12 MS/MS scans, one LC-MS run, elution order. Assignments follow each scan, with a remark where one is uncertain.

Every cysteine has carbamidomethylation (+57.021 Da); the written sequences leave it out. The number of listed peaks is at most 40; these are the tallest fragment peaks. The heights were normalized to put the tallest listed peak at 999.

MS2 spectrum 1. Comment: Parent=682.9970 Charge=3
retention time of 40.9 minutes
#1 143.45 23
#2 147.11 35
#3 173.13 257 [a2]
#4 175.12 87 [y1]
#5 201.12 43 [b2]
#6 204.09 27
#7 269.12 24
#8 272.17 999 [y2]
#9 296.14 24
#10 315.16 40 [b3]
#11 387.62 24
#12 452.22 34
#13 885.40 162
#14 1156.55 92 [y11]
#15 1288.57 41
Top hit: TVNATGSSATPGSTDKPSDPR with an M+1 precursor
Probability: 90%
Monoisotopic mass: 2044.9661 Da
Bond coverage: 5 of 20

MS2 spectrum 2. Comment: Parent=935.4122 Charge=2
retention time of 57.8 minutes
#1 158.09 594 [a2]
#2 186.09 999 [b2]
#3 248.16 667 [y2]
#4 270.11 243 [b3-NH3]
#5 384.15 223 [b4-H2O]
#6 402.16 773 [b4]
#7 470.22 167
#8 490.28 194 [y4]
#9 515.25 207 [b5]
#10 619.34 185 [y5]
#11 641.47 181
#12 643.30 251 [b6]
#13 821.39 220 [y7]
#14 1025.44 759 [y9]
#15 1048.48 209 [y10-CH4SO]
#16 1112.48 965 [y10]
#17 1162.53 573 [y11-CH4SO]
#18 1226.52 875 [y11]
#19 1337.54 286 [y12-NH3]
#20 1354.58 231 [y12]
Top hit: NATDLQNSGM[Oxidation]SDEELTK with an M+1 precursor
Probability: 99%
Monoisotopic mass: 1867.8106 Da
Bond coverage: 10 of 16

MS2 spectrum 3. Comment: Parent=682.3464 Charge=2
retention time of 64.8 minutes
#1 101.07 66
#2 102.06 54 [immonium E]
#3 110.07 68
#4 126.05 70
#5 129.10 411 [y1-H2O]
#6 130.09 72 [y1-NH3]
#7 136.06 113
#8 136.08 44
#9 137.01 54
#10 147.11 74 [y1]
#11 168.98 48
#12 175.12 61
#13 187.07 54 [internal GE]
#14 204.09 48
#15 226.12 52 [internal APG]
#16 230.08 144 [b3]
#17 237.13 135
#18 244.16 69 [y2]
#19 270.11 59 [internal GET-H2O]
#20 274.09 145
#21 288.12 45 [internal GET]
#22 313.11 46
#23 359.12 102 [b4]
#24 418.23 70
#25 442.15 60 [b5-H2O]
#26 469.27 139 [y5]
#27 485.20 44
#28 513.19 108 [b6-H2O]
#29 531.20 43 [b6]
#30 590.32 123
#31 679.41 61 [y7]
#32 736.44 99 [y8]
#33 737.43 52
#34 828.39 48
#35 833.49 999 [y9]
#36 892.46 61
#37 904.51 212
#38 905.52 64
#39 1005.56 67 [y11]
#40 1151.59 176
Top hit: N[Deamidated]GGETAPGPLGPAPK
Probability: 98%
Monoisotopic mass: 1362.6779 Da
Error: +0.2 ppm
Bond coverage: 8 of 14

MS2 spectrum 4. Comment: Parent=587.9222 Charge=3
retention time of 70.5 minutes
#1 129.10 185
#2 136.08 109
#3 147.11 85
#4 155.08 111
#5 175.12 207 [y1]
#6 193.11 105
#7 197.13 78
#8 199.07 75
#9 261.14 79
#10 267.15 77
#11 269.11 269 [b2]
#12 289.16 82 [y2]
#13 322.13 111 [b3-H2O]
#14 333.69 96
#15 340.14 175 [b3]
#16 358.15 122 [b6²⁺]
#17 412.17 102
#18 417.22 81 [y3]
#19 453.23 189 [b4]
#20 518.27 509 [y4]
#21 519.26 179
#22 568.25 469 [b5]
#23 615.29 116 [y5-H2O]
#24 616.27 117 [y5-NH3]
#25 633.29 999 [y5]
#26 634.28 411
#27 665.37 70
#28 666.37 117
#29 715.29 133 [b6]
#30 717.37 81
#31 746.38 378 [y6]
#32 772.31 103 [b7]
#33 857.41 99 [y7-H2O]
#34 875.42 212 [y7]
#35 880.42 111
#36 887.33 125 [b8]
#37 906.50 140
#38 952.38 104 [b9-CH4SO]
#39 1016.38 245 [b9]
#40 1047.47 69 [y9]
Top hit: HMALDM[Oxidation]GN[Deamidated]EIDTQNR
Probability: 99%
Monoisotopic mass: 1760.7458 Da
Error: -0.6 ppm
Bond coverage: 13 of 14

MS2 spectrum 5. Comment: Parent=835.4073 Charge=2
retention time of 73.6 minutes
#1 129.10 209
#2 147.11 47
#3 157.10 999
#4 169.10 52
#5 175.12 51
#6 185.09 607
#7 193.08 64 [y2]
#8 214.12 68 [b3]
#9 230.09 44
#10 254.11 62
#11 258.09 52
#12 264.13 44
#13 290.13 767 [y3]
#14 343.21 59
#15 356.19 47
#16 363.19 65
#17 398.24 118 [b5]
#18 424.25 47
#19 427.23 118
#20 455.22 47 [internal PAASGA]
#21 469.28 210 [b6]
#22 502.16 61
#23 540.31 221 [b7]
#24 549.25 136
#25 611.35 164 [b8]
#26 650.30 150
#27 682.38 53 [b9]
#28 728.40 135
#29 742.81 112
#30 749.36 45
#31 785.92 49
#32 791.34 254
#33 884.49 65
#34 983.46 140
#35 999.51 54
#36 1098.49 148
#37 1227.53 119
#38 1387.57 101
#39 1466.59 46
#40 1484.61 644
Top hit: AAALAAAAAQ[Deamidated]DPAASGAPSS
Probability: 55%
Other possibilities: AAALAAAAAQDPAASGAPSS with an M+1 precursor [30%]
The extra dalton could be deamidation or an isotope peak.

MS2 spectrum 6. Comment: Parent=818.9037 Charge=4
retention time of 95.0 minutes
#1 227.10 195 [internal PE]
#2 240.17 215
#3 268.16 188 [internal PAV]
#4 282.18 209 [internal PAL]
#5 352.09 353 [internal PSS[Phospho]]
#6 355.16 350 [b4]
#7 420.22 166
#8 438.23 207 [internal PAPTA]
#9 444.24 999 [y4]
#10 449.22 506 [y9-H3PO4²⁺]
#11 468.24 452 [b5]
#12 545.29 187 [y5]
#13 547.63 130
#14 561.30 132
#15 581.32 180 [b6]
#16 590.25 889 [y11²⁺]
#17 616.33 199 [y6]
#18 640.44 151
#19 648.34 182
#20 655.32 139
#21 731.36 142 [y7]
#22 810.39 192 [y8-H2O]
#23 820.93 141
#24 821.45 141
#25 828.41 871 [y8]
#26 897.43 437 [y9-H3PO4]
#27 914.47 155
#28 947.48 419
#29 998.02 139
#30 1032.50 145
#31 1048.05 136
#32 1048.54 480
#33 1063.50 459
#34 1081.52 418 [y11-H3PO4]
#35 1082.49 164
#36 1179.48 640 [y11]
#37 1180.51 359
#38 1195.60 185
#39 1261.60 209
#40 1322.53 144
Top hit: ADPALLNNHSNLKPAPTAPAVPSS[Phospho]PDATPEAK with an M+1 precursor
Probability: 70%
Other possibilities: ADPALLN[Deamidated]NHSNLKPAPTAPAVPS[Phospho]SPDATPEAK [5%]; ADPALLNN[Deamidated]HSNLKPAPTAPAVPS[Phospho]SPDATPEAK [5%]

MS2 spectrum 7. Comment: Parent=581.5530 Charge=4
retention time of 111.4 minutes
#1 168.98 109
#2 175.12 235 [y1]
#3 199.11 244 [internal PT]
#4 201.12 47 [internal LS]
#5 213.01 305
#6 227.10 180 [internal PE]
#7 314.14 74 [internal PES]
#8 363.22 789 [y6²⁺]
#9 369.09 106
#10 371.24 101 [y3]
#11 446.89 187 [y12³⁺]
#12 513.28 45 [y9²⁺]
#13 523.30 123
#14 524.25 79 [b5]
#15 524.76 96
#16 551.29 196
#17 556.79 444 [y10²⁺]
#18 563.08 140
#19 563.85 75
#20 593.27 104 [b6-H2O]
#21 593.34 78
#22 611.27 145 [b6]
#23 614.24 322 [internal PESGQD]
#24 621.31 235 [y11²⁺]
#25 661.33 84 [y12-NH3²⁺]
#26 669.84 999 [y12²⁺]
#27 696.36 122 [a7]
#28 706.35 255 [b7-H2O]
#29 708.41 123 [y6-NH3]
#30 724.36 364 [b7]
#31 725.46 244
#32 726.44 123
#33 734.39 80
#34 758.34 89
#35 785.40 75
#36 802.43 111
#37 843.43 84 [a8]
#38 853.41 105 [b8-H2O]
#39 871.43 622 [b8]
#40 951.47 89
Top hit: ALSHDSIFIPESGQDPTRPVR with an M+1 precursor
Probability: 99%
Monoisotopic mass: 2321.1764 Da
Bond coverage: 11 of 20

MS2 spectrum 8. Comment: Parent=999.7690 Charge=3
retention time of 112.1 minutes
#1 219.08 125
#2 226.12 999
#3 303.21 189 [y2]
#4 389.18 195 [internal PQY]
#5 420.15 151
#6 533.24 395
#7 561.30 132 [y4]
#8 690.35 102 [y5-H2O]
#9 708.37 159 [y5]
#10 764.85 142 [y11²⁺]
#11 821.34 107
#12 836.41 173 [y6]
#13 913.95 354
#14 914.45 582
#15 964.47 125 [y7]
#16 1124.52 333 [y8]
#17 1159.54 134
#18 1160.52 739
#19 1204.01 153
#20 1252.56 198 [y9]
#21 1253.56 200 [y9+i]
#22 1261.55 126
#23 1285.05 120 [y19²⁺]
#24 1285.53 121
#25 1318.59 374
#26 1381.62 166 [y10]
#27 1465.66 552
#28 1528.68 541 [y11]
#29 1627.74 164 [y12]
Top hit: TTPQYM[Oxidation]ENMEQVFEQCQQFEEKR with an M+1 precursor
Probability: 45%
Other possibilities: TTPQYMENM[Oxidation]EQVFEQCQQFEEKR with an M+1 precursor [35%]; TTPQYM[Oxidation]EN[Deamidated]MEQVFEQCQQFEEKR [15%]

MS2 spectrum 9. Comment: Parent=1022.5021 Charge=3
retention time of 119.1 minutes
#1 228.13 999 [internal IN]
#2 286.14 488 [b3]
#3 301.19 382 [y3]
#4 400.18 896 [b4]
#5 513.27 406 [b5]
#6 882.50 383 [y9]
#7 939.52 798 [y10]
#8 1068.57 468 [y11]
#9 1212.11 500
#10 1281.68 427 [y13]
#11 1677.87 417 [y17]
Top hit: GDINIEGPSM[Oxidation]NIEGPELNVEGPEGGLKGPK with an M+2 precursor
Probability: 40%
Other possibilities: GDINIEGPSM[Oxidation]N[Deamidated]IEGPELNVEGPEGGLKGPK with an M+1 precursor [35%]; GDINIEGP[Oxidation]SMNIEGPELNVEGPEGGLKGPK with an M+2 precursor [10%]

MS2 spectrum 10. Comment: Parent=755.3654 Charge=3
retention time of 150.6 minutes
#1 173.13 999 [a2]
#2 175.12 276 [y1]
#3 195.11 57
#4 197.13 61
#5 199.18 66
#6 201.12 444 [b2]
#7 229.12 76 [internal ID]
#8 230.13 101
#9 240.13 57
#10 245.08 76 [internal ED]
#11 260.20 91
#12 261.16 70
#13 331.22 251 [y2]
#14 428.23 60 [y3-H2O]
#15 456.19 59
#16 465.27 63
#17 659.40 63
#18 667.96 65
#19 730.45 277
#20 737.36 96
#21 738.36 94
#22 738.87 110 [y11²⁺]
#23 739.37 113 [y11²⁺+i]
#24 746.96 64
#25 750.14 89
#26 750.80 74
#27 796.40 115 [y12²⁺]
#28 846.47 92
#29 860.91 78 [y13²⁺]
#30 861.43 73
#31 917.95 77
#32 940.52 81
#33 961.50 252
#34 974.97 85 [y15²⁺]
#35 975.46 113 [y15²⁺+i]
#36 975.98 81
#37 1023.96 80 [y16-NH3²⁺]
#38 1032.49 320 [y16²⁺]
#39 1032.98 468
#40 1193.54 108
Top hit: SIDDLEDQLYQQLEQN[Deamidated]RR
Probability: 70%
Other possibilities: SIDDLEDQLYQ[Deamidated]QLEQNRR [5%]
The fragments leave the site open.

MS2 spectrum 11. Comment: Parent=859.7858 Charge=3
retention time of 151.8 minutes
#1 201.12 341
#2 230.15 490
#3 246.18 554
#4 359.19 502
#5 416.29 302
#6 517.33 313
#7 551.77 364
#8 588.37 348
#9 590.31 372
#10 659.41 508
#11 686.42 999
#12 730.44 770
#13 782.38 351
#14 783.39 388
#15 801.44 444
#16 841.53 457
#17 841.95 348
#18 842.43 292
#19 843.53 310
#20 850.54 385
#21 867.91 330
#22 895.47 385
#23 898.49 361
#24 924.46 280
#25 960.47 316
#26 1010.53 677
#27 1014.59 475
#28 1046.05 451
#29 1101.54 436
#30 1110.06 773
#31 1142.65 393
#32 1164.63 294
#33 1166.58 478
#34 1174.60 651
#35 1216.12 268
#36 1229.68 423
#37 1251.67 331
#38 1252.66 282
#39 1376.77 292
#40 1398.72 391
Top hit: no reliable match

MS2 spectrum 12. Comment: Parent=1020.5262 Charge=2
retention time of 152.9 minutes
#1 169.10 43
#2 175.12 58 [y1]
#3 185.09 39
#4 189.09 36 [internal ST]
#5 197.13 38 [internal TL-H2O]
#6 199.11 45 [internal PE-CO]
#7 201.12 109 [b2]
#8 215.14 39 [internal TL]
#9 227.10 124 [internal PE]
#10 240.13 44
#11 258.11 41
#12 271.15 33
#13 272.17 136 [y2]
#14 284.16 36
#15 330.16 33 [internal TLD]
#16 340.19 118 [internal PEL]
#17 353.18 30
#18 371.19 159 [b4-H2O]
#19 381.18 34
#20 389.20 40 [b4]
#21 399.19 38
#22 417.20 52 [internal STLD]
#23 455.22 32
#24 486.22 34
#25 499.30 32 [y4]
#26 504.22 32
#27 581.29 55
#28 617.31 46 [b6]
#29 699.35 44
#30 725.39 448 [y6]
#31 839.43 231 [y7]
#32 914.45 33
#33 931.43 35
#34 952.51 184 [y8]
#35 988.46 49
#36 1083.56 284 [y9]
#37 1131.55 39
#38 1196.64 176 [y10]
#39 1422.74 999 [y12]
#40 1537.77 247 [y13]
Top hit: LSSTLDPELMLNPENLPR with an M+1 precursor
Probability: 99%
Monoisotopic mass: 2038.0405 Da
Bond coverage: 12 of 17

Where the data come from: The study covers Macaca mulatta and Rattus norvegicus. Experimental condition: material: dorsolateral prefrontal cortex; time: 15.5 years of age; age group: young; extract: heat-stable fraction, total lysate (unenriched). Protease for the digest: trypsin. Spectra were acquired on Q Exactive.